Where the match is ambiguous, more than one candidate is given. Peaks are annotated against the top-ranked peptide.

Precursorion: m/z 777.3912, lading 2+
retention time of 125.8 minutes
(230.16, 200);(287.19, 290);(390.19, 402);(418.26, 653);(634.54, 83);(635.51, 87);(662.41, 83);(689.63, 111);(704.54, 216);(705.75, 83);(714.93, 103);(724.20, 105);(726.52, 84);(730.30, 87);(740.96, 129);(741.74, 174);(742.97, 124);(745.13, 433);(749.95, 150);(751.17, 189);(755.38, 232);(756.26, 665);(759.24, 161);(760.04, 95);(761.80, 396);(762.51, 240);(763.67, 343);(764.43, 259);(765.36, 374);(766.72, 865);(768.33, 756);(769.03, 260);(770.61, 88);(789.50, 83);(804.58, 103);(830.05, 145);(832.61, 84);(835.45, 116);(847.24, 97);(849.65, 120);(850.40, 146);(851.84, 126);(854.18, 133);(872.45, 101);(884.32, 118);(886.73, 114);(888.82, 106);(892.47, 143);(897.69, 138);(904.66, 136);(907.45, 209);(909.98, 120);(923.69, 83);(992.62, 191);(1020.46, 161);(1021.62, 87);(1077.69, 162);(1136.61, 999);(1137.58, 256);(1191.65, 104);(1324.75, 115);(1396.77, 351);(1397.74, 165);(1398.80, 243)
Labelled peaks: 704.54: y7 | 835.45: y8 +M | 892.47: y9 +G | 1136.61: y11 +PF | 634.54: y12++ +M | 287.19: b1 +[TMT6plex]-G | 418.26: b2 +M | 662.41: b4 +PF | 850.40: b6 +GM | 907.45: b7 +G | 1020.46: b8 +L | 1077.69: b9 +G | 1191.65: b10 +N | 390.19: a2 | 768.33: precursor-H2O++ | 1021.62: b8 isotope | 1137.58: y11 isotope
Leading candidate: [TMT6plex]-GMPFGMGLGNTSR
Est. probability: 0.99
PTMs: a TMT 6/10/11-plex tag on the N-terminus; Chemical formula: C63[13C]4H109N18[15N]O19S2; Theoretical neutral mass: 1552.7693 Da; Mass error: -0.9 ppm; Intensity explained: 35%; Source protein: Trinucleotide repeat-containing gene 6B protein (TNRC6B, Q9UPQ9); Protein positions: 393-405; Protein's organism: Homo sapiens; Stretches of unproven order: P3-F4, T11-R13

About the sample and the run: Origin (species): Homo sapiens. The protein sample was treated with trypsin for digestion. Measured on Orbitrap Fusion (CID). Fragment m/z values are accurate only to about 0.5.